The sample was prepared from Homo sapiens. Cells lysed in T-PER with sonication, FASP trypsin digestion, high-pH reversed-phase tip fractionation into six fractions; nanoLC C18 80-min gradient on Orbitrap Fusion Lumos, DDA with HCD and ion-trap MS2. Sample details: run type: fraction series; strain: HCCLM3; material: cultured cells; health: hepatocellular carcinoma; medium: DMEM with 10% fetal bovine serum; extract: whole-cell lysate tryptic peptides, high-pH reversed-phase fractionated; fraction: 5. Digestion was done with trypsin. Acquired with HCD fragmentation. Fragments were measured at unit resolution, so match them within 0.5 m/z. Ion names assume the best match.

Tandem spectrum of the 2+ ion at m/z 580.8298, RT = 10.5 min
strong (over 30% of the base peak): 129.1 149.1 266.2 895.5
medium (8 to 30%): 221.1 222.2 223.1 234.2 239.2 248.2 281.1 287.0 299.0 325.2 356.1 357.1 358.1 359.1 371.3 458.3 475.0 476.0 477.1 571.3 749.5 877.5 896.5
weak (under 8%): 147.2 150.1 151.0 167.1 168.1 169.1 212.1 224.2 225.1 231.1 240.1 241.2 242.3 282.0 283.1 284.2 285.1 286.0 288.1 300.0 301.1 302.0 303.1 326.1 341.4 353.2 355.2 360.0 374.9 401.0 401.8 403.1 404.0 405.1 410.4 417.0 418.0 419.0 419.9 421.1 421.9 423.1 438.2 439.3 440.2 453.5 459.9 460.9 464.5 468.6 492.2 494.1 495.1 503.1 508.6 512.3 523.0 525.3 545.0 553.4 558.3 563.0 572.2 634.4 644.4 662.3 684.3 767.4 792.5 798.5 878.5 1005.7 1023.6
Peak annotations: y1+ +K (147.2); y2+ +S (234.2); y3+ +H (371.3); y4+ +S (458.3); y5+ +L (571.3); y6+ +L (684.3); y7+ +N (798.5); y8+ +P (895.5); y9+ +K (1023.6); b2+ +HK (266.2); b4+ +PN (477.1); y1-H2O+ (129.1); y3-H2O+ (353.2); y8-H2O+ (877.5); y9-H2O+ (1005.7); b2-H2O+ (248.2); y8+ isotope (896.5)
Putative peptide: HKPNLLSHSK
Probability correct: 0.99
Runners-up: n/a
PTMs: none; Calculated mass: 1159.6462 Da; Mass error: -1.0 ppm; Bond coverage: 9 of 9; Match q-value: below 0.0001; Protein: DNA-binding protein REPIN1 (REPIN1, Q9BWE0); Protein positions: 303-312; Stretches of unproven order: none